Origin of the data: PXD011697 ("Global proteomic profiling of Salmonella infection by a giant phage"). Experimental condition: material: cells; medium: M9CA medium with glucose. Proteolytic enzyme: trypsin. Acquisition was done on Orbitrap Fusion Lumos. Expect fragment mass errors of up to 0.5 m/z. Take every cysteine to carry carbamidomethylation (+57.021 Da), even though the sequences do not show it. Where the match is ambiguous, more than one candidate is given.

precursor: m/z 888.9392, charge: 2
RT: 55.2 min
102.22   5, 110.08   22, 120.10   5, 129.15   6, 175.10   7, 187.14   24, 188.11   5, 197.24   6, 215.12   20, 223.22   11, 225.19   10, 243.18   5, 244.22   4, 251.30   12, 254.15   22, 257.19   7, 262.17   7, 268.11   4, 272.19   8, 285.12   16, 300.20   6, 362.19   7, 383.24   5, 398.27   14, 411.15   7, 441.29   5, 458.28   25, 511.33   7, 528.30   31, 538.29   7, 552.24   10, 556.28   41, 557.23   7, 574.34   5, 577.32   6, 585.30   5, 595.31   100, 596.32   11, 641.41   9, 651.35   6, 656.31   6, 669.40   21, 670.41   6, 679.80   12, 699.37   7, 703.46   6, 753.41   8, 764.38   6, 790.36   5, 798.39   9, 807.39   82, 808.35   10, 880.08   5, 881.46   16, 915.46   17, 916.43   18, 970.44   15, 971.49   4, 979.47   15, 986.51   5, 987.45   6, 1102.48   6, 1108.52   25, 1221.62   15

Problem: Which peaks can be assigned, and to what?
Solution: y1 at 175.10, y2 at 262.17, y4 at 458.28, y5 at 595.31, y7 at 807.39, y9 at 979.47, y10 at 1108.52, y11 at 1221.62, y12 2+ at 679.80, y13 2+ at 753.41, b3 at 272.19, b5 at 556.28, b6 at 669.40, b7 at 798.39, b9 at 970.44, y4-NH3 at 441.29, y5-H2O at 577.32, y7-NH3 at 790.36, b3-H2O at 254.15, b5-H2O at 538.29, b6-H2O at 651.35, a5 at 528.30, a6 at 641.41, p-H2O 2+ at 880.08, immonium H at 110.08, immonium F at 120.10, b5 13C at 557.23, y5 13C at 596.32, b6 13C at 670.41, y7 13C at 808.35, b9 13C at 971.49

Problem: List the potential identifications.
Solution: ASIFHIEGDPDHPVSR
ID confidence: almost certain, 99%

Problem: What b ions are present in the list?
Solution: b3, b5, b6, b7 and b9.

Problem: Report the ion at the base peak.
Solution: The peak at m/z 595.31 comes from y5, that is, the last 5 residues (HPVSR), charge 1+.